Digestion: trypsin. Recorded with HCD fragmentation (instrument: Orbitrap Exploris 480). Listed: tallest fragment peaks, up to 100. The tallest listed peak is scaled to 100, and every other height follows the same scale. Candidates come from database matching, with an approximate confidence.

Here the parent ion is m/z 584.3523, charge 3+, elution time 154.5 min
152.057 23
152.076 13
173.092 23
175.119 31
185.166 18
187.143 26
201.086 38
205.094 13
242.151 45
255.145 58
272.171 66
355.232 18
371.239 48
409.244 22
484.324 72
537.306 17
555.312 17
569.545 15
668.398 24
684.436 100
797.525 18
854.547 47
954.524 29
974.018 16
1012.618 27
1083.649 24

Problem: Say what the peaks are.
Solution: 684.436 (y6), 484.324 (y4), 272.171 (y2), 255.145 (y2-NH3), 371.239 (y3), 854.547 (y8), 242.151 (IQ internal), 201.086 (b2), 175.119 (y1), 954.524 (b10), 1012.618 (y10), 668.398 (b6), 1083.649 (y11), 173.092 (a2), 409.244 (b4-H2O), 355.232 (LIQ internal), 797.525 (y7), 555.312 (b5), 537.306 (b5-H2O)

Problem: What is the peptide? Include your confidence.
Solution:
#1 EALIQLASAGLVTLVPR	0.99